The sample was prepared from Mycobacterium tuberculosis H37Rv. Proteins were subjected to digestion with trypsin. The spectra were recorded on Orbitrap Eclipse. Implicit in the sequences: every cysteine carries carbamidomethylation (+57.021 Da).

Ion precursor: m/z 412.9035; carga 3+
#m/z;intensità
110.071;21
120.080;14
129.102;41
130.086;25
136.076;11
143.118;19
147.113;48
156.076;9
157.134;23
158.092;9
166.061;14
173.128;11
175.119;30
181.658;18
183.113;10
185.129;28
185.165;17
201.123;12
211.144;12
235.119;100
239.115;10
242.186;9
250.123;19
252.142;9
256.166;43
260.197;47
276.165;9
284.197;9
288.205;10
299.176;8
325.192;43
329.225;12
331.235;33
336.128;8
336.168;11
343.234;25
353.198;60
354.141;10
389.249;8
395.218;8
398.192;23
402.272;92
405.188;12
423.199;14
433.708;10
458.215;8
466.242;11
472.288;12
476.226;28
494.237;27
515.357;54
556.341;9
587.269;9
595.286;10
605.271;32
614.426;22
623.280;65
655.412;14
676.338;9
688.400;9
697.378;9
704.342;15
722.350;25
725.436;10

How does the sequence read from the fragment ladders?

The neutral mass of the precursor (m/z 412.9035, 3+) is 1235.689 Da.

y series read C-terminus first; origin at water plus a proton (19.018):
y1 147.113: +128.095 = K
y2 260.197: +113.084 = L/I
y3 331.235: +71.038 = A
y4 402.272: +71.037 = A
y5 515.357: +113.085 = L/I
y6 614.426: +99.069 = V
What is left from the last y ion to MH+: 622.27 = a gap, not read here

Starting from a proton (1.007), the b series reads from the N-terminus:
b2 235.119: +234.112 = a gap that fits A + Y, or F + S, or H + P (order open)
b3 336.168: +101.049 = T
b4 423.199: +87.031 = S
b5 494.237: +71.038 = A
b6 623.280: +129.043 = E
b7 722.350: +99.070 = V

Putting the steps together: {234.112}TSAEVLAALK. This is not a full sequence. Each L may be isoleucine.

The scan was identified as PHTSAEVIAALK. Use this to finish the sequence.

PH weighs 234.112, for the gap of 234.112.
The peptide's calculated mass is 1235.687 Da.

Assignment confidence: 99%
Explained peaks: imm H at 110.071, y1-18 at 129.102, y1-17 at 130.086, y1 at 147.113, int(IA-28) at 157.134, int(IA) at 185.129, b2 at 235.119, int(HT) at 239.115, y2-18 at 242.186, int(IAA) at 256.166, y2 at 260.197, int(VIA) at 284.197, y3 at 331.235, b3 at 336.168, y4 at 402.272, b4-18 at 405.188, b4 at 423.199, a5 at 466.242, b5-18 at 476.226, b5 at 494.237, y5 at 515.357, a6 at 595.286, b6-18 at 605.271, y6 at 614.426, b6 at 623.280, b7-18 at 704.342, b7 at 722.350